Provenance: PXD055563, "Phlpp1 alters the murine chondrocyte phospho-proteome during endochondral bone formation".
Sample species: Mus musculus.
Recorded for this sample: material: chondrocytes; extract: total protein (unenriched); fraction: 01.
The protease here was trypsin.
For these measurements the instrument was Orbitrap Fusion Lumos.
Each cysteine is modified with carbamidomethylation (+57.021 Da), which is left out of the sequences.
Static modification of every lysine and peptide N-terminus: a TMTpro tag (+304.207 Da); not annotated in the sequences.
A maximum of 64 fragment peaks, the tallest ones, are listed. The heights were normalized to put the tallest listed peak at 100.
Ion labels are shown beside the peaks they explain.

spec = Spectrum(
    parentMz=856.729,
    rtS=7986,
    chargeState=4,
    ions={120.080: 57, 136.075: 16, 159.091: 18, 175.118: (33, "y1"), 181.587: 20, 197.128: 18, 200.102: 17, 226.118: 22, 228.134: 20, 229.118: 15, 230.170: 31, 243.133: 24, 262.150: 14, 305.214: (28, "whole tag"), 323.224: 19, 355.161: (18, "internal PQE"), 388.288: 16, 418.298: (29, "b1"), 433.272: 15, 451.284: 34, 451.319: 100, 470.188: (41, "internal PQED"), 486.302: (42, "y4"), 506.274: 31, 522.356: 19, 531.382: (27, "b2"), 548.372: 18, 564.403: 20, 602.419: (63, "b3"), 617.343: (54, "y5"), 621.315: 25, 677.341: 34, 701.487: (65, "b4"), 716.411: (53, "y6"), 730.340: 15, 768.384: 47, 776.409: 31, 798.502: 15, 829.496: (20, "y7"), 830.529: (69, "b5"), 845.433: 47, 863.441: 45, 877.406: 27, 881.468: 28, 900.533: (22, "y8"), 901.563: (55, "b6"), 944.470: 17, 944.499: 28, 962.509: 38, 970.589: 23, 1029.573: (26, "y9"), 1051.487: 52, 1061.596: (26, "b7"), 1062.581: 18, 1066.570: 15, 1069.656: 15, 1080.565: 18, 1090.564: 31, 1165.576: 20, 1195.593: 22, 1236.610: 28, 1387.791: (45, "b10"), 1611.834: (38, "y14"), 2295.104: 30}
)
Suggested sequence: LLAVEACVNIAQLLPQEDLEALVMPTLR [99%]
Mods: only the fixed ones | Chemical formula: C146[13C]7H260N36[15N]2O45S2 | Calculated monoisotopic mass: 3422.8842 Da | Explained intensity: 38% | Bond coverage: 16 of 27 | From protein: Serine/threonine-protein phosphatase 2A 65 kDa regulatory subunit A alpha isoform (Ppp2r1a, Q76MZ3) | Residues: 222-249 | Protein's organism: Mus musculus | Measured neutral mass: 3422.887 Da | Residues the ladder does not order: V8-I10, A11-L14, P15-L19, P25-L27